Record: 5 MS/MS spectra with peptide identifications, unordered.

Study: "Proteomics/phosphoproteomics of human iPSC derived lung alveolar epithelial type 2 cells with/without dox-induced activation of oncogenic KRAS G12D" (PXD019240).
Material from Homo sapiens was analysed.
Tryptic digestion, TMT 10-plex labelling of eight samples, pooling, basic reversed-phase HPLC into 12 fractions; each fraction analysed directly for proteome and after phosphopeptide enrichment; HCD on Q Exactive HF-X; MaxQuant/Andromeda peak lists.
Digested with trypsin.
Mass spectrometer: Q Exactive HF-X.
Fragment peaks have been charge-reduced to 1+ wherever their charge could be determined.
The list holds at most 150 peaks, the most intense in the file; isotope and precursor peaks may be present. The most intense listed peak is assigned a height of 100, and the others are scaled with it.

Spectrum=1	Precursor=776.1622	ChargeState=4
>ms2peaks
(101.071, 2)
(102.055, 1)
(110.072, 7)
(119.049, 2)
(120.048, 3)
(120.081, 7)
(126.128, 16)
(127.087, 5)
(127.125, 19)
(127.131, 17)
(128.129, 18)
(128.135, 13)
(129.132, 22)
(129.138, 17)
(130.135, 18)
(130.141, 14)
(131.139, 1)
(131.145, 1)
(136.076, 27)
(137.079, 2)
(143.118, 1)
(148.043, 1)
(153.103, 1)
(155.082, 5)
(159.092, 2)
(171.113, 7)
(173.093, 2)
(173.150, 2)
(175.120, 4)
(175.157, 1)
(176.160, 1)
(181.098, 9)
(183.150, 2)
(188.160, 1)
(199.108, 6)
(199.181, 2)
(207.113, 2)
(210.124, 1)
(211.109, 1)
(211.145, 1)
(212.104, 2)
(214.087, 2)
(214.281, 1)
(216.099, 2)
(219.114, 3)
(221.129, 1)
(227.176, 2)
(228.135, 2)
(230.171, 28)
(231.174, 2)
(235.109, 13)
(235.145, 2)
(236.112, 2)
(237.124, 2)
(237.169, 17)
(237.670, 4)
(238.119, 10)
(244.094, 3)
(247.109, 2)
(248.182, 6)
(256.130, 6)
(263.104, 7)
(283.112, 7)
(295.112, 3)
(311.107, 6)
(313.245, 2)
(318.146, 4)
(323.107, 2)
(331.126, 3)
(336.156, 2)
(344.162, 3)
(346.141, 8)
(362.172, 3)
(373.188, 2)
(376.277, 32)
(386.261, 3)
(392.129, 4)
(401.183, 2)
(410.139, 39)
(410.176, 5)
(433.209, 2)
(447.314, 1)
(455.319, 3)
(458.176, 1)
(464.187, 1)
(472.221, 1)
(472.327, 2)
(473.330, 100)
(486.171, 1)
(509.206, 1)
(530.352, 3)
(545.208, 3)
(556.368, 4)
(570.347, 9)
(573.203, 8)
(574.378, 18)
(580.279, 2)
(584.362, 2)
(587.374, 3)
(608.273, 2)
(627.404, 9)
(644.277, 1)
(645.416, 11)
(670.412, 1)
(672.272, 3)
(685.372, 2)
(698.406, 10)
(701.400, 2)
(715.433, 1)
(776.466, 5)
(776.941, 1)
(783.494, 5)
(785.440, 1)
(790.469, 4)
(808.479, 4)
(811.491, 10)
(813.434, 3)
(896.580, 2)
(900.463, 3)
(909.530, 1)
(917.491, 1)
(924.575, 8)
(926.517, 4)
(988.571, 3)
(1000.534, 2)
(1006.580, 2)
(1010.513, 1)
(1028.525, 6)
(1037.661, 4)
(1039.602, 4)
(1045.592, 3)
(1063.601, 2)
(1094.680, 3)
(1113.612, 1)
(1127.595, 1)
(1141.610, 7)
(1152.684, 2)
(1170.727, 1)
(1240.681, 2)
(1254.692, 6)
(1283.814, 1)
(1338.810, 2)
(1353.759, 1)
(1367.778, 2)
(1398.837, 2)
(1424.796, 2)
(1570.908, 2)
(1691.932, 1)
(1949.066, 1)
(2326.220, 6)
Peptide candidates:
- DFM(+15.99)YVSQDPK(+229.16)DQLLLGPTYATPK(+229.16) | very strong, 99%
Modifications: oxidation on M3, a TMT 6/10/11-plex tag on K10 and a TMT 6/10/11-plex tag on K23
Formula: C136[13C]8H223N29[15N]2O42S
Mass error: +0.0 ppm
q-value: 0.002
Organism: Homo sapiens
Precursor neutral mass: 3100.620 Da
Peak identities:
| m/z | ion |
|---|---|
| 473.330 | y2 |
| 410.139 | b3 |
| 376.277 | y1 |
| 230.171 | intact tag |
| 136.076 | Y immonium |
| 129.132 | reporter |
| 127.125 | reporter |
| 574.378 | y3 |
| 128.129 | reporter |
| 130.135 | reporter |
| 129.138 | reporter |
| 127.131 | reporter |
| 237.169 | y2++ |
| 126.128 | reporter |
| 130.141 | reporter |
| 235.109 | a2 |
| 128.135 | reporter |
| 645.416 | y4 |
| 238.119 | int GPT-H2O |
| 698.406 | int QDPK(+229.16) |
| 811.491 | int PK(+229.16)DQL |
| 627.404 | y4-H2O |
| 181.098 | int PT-H2O |
| 570.347 | int DPK(+229.16) |
| 573.203 | b4 |
| 346.141 | b3-CH4SO |
| 924.575 | int PK(+229.16)DQLL |
| 120.081 | F immonium |
| 171.113 | int LG |
| 263.104 | b2 |
| 283.112 | int M(+15.99)Y-CO |
| 311.107 | int M(+15.99)Y |
| 256.130 | int GPT |
| 199.108 | int PT |
| 155.082 | int GP |
| 127.087 | int GP-CO |
| 410.176 | int M(+15.99)YV |
| 808.479 | y5 |
| 556.368 | y3-H2O |
| 790.469 | y5-H2O |
| 392.129 | b3-H2O |
| 237.670 | y2++ iso1 |
| 318.146 | int TYA-H2O |
| 988.571 | y7-H2O |
| 1045.592 | y8-H2O |
| 331.126 | int SQD |
| 672.272 | b5 |
| 244.094 | int QD |
| 545.208 | a4 |
| 344.162 | int PTY-H2O |
| 362.172 | int PTY |
| 455.319 | y2-H2O |
| 295.112 | int FM(+15.99) |
| 1006.580 | y7 |
| 101.071 | Q immonium |
| 231.174 | intact tag iso1 |
| 137.079 | Y immonium iso1 |
| 608.273 | b5-CH4SO |
| 216.099 | int SQ |
| 199.181 | int LL-CO |
| 227.176 | int LL |
| 336.156 | int TYA |
| 1063.601 | y8 |
| 173.093 | int AT |
| 685.372 | int DPK(+229.16)D |
| 236.112 | a2 iso1 |
| 433.209 | int PTYA |
| 909.530 | y6 |
| 458.176 | int FM(+15.99)Y |
| 644.277 | a5 |
| 131.139 | reporter |
| 131.145 | reporter |
| 509.206 | b4-CH4SO |
| 143.118 | int LG-CO |

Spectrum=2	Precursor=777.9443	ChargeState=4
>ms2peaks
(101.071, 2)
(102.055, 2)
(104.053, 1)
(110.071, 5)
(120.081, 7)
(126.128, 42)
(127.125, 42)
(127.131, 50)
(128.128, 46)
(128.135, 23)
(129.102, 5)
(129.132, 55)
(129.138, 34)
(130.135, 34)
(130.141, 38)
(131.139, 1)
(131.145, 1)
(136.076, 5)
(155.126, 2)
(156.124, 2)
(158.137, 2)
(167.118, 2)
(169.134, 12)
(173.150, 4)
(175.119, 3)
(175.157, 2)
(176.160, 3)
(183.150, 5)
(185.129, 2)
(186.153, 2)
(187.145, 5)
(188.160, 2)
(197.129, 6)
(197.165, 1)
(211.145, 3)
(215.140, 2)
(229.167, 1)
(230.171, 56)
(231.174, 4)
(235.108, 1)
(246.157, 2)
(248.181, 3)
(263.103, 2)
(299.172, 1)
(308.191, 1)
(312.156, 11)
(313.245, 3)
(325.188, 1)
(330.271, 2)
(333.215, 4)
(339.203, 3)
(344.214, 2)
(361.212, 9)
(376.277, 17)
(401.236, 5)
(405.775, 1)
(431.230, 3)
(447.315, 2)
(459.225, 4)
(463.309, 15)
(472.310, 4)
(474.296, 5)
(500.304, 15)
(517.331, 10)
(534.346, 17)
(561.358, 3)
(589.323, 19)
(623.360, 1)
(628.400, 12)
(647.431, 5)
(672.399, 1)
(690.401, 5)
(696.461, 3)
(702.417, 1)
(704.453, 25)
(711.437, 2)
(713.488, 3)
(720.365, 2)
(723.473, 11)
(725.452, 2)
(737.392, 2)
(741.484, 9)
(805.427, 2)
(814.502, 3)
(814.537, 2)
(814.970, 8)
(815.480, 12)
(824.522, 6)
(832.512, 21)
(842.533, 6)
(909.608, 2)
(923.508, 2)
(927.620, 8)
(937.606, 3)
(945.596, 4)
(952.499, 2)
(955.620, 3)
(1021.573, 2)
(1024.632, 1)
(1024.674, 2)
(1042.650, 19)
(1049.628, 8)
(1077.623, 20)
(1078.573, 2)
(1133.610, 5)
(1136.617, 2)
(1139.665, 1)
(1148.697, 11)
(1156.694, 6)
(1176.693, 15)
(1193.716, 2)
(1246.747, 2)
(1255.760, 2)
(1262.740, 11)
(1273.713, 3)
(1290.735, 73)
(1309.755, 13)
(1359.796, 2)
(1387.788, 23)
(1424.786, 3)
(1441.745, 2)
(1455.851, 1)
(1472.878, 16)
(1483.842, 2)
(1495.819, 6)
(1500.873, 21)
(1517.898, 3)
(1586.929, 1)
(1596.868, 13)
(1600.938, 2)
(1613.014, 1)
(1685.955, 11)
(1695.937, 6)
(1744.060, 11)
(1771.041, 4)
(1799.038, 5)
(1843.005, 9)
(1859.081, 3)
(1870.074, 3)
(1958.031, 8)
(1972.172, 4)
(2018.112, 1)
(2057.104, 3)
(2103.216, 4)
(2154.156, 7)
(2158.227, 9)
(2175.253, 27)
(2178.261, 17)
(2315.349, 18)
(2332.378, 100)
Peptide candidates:
- NGVK(+229.16)ITLPVDFVTADK(+229.16)FDENAK(+229.16) | very strong, 99%
Modifications: a TMT 6/10/11-plex tag on K4, a TMT 6/10/11-plex tag on K16 and a TMT 6/10/11-plex tag on K22
Formula: C133[13C]12H233N30[15N]3O41
Mass error: +0.2 ppm
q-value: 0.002
Organism: Homo sapiens
Precursor neutral mass: 3107.748 Da
Peak identities:
| m/z | ion |
|---|---|
| 230.171 | intact tag |
| 129.132 | reporter |
| 127.131 | reporter |
| 128.128 | reporter |
| 126.128 | reporter |
| 127.125 | reporter |
| 130.141 | reporter |
| 129.138 | reporter |
| 130.135 | reporter |
| 128.135 | reporter |
| 376.277 | y1 |
| 1596.868 | y10 |
| 1309.755 | y7 |
| 628.400 | b4 |
| 723.473 | b5-H2O |
| 741.484 | b5 |
| 1843.005 | y12 |
| 927.620 | a7 |
| 1958.031 | y13 |
| 120.081 | F immonium |
| 2154.156 | y15 |
| 1695.937 | y11 |
| 1495.819 | y9 |
| 824.522 | b6-H2O |
| 842.533 | b6 |
| 690.401 | y4 |
| 231.174 | intact tag iso1 |
| 955.620 | b7 |
| 713.488 | a5 |
| 2057.104 | y14 |
| 1424.786 | y8 |
| 937.606 | b7-H2O |
| 561.358 | y3 |
| 447.315 | y2 |
| 102.055 | E immonium |
| 805.427 | y5 |
| 952.499 | y6 |
| 814.537 | a6 |
| 131.139 | reporter |
| 131.145 | reporter |

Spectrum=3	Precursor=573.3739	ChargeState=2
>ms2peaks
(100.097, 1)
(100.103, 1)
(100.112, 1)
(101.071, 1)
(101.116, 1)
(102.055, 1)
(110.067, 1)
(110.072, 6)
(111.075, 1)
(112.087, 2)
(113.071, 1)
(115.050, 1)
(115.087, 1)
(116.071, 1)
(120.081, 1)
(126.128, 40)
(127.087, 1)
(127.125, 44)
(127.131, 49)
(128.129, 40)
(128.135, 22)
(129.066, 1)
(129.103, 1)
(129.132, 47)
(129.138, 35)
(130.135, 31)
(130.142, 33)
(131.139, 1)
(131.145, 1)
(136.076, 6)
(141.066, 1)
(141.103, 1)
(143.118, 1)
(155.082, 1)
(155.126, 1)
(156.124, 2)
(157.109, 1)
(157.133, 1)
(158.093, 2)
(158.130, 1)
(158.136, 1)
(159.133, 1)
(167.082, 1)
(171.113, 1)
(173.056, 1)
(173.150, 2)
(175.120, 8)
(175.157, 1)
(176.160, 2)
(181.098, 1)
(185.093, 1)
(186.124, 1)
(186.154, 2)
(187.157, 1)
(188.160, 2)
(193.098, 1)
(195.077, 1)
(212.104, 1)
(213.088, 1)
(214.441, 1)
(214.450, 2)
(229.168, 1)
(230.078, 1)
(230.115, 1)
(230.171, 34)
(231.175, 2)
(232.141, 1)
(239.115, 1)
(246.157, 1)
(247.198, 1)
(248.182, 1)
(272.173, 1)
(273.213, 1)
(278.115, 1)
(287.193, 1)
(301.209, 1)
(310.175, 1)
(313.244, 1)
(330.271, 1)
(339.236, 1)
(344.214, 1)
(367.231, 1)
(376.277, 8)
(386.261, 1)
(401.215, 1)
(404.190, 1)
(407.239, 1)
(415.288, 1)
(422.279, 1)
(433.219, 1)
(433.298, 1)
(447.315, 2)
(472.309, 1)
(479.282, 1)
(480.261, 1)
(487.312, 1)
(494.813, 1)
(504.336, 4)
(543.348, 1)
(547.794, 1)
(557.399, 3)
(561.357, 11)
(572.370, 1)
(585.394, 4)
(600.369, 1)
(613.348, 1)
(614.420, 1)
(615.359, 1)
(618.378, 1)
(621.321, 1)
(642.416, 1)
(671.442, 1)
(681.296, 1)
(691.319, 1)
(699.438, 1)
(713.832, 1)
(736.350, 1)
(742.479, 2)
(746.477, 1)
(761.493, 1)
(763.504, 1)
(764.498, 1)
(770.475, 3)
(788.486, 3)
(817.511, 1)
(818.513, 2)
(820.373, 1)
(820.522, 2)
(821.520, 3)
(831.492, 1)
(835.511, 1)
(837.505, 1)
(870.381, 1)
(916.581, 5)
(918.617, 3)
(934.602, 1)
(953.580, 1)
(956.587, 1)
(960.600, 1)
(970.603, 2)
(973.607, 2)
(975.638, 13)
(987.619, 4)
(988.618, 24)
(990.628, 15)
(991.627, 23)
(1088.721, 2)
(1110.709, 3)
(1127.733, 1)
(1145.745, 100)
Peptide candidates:
- GLGK(+229.16)GGAK(+229.16) | very strong, 99%
Modifications: a TMT 6/10/11-plex tag on K4 and a TMT 6/10/11-plex tag on K8
Formula: C45[13C]8H94N12[15N]2O13
Mass error: -0.1 ppm
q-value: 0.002
Precursor neutral mass: 1144.733 Da
Peak identities:
| m/z | ion |
|---|---|
| 1145.745 | precursor |
| 127.131 | reporter |
| 129.132 | reporter |
| 127.125 | reporter |
| 128.129 | reporter |
| 126.128 | reporter |
| 129.138 | reporter |
| 230.171 | intact tag |
| 130.142 | reporter |
| 130.135 | reporter |
| 128.135 | reporter |
| 975.638 | y6 |
| 561.357 | y4 |
| 376.277 | y1 |
| 585.394 | b4 |
| 504.336 | y3 |
| 918.617 | y5 |
| 770.475 | b7 |
| 557.399 | a4 |
| 447.315 | y2 |
| 742.479 | a7 |
| 231.175 | intact tag iso1 |
| 1088.721 | y7 |
| 143.118 | a2 |
| 699.438 | b6 |
| 642.416 | b5 |
| 131.139 | reporter |
| 131.145 | reporter |
| 171.113 | b2 |
| 671.442 | a6 |
| 614.420 | a5 |
| 543.348 | y4-H2O |
| 487.312 | y3-NH3 |

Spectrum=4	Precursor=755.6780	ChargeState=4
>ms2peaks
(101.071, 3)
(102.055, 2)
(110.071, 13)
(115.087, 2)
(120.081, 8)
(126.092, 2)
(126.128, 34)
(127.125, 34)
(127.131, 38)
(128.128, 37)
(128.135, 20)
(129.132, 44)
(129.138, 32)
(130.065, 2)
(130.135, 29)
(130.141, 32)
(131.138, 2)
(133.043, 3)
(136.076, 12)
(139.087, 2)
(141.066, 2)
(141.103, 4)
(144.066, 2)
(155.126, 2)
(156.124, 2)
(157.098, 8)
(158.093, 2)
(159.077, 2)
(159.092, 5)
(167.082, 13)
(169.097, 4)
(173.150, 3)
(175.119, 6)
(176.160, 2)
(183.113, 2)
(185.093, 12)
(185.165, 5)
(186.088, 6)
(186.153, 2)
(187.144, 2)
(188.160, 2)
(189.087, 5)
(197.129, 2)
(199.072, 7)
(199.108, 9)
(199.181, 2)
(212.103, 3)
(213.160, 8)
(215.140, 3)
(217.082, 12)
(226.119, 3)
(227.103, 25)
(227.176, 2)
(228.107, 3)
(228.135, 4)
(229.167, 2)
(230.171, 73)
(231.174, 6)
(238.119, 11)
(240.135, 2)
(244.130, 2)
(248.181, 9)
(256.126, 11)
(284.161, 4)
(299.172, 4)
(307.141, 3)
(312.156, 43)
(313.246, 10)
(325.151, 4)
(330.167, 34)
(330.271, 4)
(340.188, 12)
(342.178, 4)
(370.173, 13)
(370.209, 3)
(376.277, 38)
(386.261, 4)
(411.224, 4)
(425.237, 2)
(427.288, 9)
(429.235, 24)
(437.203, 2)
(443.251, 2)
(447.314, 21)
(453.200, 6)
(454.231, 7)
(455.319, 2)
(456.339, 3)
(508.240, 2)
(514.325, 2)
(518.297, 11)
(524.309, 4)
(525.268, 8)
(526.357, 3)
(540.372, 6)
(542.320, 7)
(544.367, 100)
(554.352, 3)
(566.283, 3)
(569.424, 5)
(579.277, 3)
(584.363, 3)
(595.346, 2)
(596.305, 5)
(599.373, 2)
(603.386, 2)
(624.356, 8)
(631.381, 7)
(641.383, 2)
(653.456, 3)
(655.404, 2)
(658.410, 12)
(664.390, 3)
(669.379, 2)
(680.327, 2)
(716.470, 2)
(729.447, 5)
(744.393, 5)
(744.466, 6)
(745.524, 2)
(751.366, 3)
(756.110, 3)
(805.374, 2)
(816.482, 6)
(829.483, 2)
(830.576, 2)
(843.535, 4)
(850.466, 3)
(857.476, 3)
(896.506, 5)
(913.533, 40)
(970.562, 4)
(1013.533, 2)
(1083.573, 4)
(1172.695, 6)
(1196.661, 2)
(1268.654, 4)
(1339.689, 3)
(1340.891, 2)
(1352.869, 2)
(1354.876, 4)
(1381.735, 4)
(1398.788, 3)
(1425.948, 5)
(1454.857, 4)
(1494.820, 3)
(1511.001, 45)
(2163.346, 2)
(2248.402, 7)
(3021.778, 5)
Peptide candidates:
- DTIVLLC(+57.02)K(+229.16)PEPELNAAIPSANPAK(+229.16) | very strong, 99%
Modifications: carbamidomethylation on C7, a TMT 6/10/11-plex tag on K8 and a TMT 6/10/11-plex tag on K24
Formula: C129[13C]8H229N31[15N]2O40S
Mass error: -0.0 ppm
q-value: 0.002
Organism: Homo sapiens
Precursor neutral mass: 3018.683 Da
Peak identities:
| m/z | ion |
|---|---|
| 544.367 | y3 |
| 230.171 | intact tag |
| 129.132 | reporter |
| 312.156 | b3-H2O |
| 913.533 | y7 |
| 376.277 | y1 |
| 127.131 | reporter |
| 128.128 | reporter |
| 330.167 | b3 |
| 127.125 | reporter |
| 126.128 | reporter |
| 129.138 | reporter |
| 130.141 | reporter |
| 130.135 | reporter |
| 227.103 | int PE |
| 429.235 | b4 |
| 447.314 | y2 |
| 128.135 | reporter |
| 167.082 | int PS-H2O |
| 370.173 | int PSAN |
| 658.410 | y4 |
| 185.093 | int PS |
| 340.188 | int PEL |
| 217.082 | b2 |
| 518.297 | int C(+57.02)K(+229.16) |
| 199.108 | int PE-CO |
| 525.268 | int PELNA |
| 157.098 | int PS-CO |
| 213.160 | int IV |
| 454.231 | int PELN |
| 542.320 | b5 |
| 631.381 | int LC(+57.02)K(+229.16) |
| 199.072 | b2-H2O |
| 1172.695 | b8 |
| 744.466 | int LLC(+57.02)K(+229.16) |
| 186.088 | int NA |
| 231.174 | intact tag iso1 |
| 816.482 | y6 |
| 453.200 | int PEPE |
| 185.165 | int IV-CO |
| 744.393 | int C(+57.02)K(+229.16)PE |
| 729.447 | y5 |
| 189.087 | a2 |
| 596.305 | int PELNAA |
| 896.506 | y7-NH3 |
| 228.135 | int LN |
| 141.103 | int PA-CO |
| 524.309 | b5-H2O |
| 299.172 | int LNA |
| 411.224 | b4-H2O |
| 169.097 | int PA |
| 212.103 | int NP |
| 1398.788 | b10 |
| 133.043 | C(cam) immonium |
| 215.140 | int TI |
| 228.107 | int PE iso1 |
| 566.283 | int PEPEL |
| 584.363 | int K(+229.16)PE |
| 370.209 | int LNAA |
| 526.357 | y3-H2O |
| 680.327 | int PEPELN |
| 158.093 | int NA-CO |
| 641.383 | y4-NH3 |
| 199.181 | int LL-CO |
| 159.077 | int SA |
| 655.404 | b6 |
| 131.138 | reporter |
| 187.144 | int TI-CO |
| 102.055 | E immonium |
| 455.319 | int K(+229.16)P |
| 197.129 | int TI-H2O |
| 514.325 | a5 |
| 227.176 | int LL |
| 141.066 | int SA-H2O |

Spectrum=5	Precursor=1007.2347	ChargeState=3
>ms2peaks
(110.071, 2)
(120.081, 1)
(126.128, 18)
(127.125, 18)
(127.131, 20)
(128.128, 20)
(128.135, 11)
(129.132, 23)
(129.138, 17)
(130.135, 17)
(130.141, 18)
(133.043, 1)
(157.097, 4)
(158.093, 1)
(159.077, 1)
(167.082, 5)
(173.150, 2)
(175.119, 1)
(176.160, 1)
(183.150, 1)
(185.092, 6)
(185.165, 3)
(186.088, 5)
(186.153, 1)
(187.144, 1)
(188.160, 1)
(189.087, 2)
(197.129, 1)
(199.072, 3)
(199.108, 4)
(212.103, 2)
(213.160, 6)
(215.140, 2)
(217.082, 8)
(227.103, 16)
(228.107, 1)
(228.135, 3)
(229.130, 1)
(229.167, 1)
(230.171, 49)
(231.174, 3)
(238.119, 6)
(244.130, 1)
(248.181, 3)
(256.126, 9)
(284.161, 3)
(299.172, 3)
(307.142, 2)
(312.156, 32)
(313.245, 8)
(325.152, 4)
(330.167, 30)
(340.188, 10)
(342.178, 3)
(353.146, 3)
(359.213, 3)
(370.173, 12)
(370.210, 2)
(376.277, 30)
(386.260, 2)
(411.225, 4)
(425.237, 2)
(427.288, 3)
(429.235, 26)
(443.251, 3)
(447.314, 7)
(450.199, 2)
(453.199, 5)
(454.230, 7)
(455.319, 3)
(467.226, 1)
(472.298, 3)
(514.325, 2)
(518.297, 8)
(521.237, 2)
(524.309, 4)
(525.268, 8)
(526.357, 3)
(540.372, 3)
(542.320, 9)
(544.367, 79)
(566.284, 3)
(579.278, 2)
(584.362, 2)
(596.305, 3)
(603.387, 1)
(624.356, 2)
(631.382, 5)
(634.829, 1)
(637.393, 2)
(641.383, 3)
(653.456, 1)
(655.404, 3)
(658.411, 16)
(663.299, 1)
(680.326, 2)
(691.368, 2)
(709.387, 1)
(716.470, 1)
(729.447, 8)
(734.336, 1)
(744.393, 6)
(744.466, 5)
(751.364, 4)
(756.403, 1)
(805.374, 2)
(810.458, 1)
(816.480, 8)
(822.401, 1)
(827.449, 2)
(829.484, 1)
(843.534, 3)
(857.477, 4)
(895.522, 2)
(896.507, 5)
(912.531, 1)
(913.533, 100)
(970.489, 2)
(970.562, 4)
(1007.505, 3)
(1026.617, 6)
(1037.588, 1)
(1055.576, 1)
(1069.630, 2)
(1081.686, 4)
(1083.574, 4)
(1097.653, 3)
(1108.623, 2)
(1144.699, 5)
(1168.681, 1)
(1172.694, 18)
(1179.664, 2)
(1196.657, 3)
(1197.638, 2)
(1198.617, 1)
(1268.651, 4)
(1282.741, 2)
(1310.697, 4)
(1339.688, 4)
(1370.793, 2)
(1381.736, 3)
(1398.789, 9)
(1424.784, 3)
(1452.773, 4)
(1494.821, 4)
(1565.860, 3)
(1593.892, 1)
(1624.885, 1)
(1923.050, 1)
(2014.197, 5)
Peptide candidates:
- DTIVLLC(+57.02)K(+229.16)PEPELNAAIPSANPAK(+229.16) | very strong, 99%
Modifications: carbamidomethylation on C7, a TMT 6/10/11-plex tag on K8 and a TMT 6/10/11-plex tag on K24
Formula: C129[13C]8H229N31[15N]2O40S
Mass error: -0.2 ppm
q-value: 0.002
Organism: Homo sapiens
Precursor neutral mass: 3018.682 Da
Peak identities:
| m/z | ion |
|---|---|
| 913.533 | y7 |
| 544.367 | y3 |
| 230.171 | intact tag |
| 312.156 | b3-H2O |
| 330.167 | b3 |
| 376.277 | y1 |
| 429.235 | b4 |
| 129.132 | reporter |
| 128.128 | reporter |
| 127.131 | reporter |
| 130.141 | reporter |
| 1172.694 | b8 |
| 126.128 | reporter |
| 127.125 | reporter |
| 130.135 | reporter |
| 129.138 | reporter |
| 227.103 | int PE |
| 658.411 | y4 |
| 370.173 | int PSAN |
| 128.135 | reporter |
| 340.188 | int PEL |
| 542.320 | b5 |
| 1398.789 | b10 |
| 217.082 | b2 |
| 518.297 | int C(+57.02)K(+229.16) |
| 729.447 | y5 |
| 816.480 | y6 |
| 525.268 | int PELNA |
| 454.230 | int PELN |
| 447.314 | y2 |
| 1026.617 | y8 |
| 744.393 | int C(+57.02)K(+229.16)PE |
| 185.092 | int PS |
| 213.160 | int IV |
| 896.507 | y7-NH3 |
| 167.082 | int PS-H2O |
| 631.382 | int LC(+57.02)K(+229.16) |
| 186.088 | int NA |
| 1144.699 | a8 |
| 744.466 | int LLC(+57.02)K(+229.16) |
| 453.199 | int PEPE |
| 524.309 | b5-H2O |
| 199.108 | int PE-CO |
| 157.097 | int PS-CO |
| 411.225 | b4-H2O |
| 231.174 | intact tag iso1 |
| 596.305 | int PELNAA |
| 299.172 | int LNA |
| 199.072 | b2-H2O |
| 1097.653 | y9 |
| 566.284 | int PEPEL |
| 641.383 | y4-NH3 |
| 185.165 | int IV-CO |
| 655.404 | b6 |
| 526.357 | y3-H2O |
| 455.319 | int K(+229.16)P |
| 228.135 | int LN |
| 215.140 | int TI |
| 584.362 | int K(+229.16)PE |
| 680.326 | int PEPELN |
| 895.522 | y7-H2O |
| 370.210 | int LNAA |
| 514.325 | a5 |
| 1370.793 | a10 |
| 212.103 | int NP |
| 1282.741 | y11 |
| 189.087 | a2 |
| 637.393 | b6-H2O |
| 467.226 | int PSANP |
| 1168.681 | y10 |
| 228.107 | int PE iso1 |
| 1624.885 | b12 |
| 187.144 | int TI-CO |
| 133.043 | C(cam) immonium |
| 1923.050 | b15 |
| 197.129 | int TI-H2O |
| 158.093 | int NA-CO |
| 159.077 | int SA |